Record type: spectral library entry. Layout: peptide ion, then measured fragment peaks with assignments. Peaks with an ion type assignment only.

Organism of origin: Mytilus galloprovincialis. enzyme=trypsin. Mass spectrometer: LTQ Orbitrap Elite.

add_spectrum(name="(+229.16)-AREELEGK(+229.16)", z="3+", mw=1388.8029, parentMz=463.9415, ions=[(102.055,0.37,"immonium E"),(230.170,1.00,"tag ion"),(301.206,0.06,"b1"),(376.276,0.24,"y1"),(415.286,0.09,"y2-H2O"),(433.297,0.94,"y2"),(440.280,0.31,"b2-NH3"),(544.330,0.23,"y3-H2O"),(562.339,0.98,"y3"),(569.323,0.60,"b3-NH3"),(675.422,0.34,"y4"),(687.397,0.11,"a4"),(698.366,1.00,"b4-NH3"),(715.389,0.21,"b4"),(804.466,0.13,"y5"),(811.450,0.11,"b5-NH3"),(828.481,0.13,"b5"),(940.488,0.28,"b6-NH3"),(957.519,0.16,"b6")])
Assignment confidence: 99%

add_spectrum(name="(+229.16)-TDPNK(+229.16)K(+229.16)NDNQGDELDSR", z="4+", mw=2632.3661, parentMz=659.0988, ions=[(158.092,0.08,"y1-NH3"),(175.119,0.10,"y1"),(230.170,0.32,"tag ion"),(262.150,1.00,"y2"),(331.217,0.05,"b1"),(377.176,0.06,"y3"),(446.244,0.54,"b2"),(619.302,0.14,"y5"),(791.352,0.07,"y7"),(1033.448,0.24,"y9")])
Assignment confidence: 99%

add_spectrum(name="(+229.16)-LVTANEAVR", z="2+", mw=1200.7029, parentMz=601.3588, ions=[(175.119,0.54,"y1"),(230.170,1.00,"tag ion"),(315.260,0.20,"a1"),(343.255,0.30,"b1"),(345.225,0.24,"y3"),(543.371,0.21,"b3"),(614.409,0.22,"b4"),(728.450,0.46,"b5"),(857.493,0.30,"b6"),(859.464,0.46,"y8")])
Assignment confidence: 99%

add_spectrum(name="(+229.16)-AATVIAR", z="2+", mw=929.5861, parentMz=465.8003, ions=[(112.087,0.03,"immonium R-NH3"),(158.092,0.18,"y1-NH3"),(175.118,0.79,"y1"),(229.129,0.16,"y2-NH3"),(230.170,0.70,"tag ion"),(246.155,0.06,"y2"),(273.211,0.10,"a1"),(301.206,0.09,"b1"),(342.212,0.08,"y3-NH3"),(359.237,0.05,"y3"),(372.243,0.14,"b2"),(455.278,0.07,"b3-H2O"),(458.311,0.05,"y4"),(473.291,0.81,"b3"),(544.362,0.13,"a4"),(554.348,0.11,"b4-H2O"),(559.354,0.08,"y5"),(572.359,1.00,"b4"),(630.389,0.15,"y6"),(657.450,0.10,"a5"),(685.443,0.36,"b5")])
Assignment confidence: 99%

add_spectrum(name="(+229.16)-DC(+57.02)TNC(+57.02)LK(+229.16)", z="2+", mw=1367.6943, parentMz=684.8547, ions=[(133.043,0.07,"immonium C(cam)"),(230.170,1.00,"tag ion"),(345.196,0.29,"b1"),(376.275,0.44,"y1"),(477.230,0.15,"a2"),(489.358,0.15,"y2"),(505.228,0.15,"b2"),(578.277,0.08,"a3"),(606.274,0.13,"b3"),(649.389,0.20,"y3"),(692.319,0.11,"a4"),(720.315,0.25,"b4"),(763.431,0.12,"y4"),(852.352,0.53,"a5"),(864.472,0.09,"y5"),(880.349,0.32,"b5"),(965.436,0.16,"a6"),(993.437,0.13,"b6"),(1024.514,0.14,"y6"),(1368.699,0.28,"precursor")])
Assignment confidence: 99%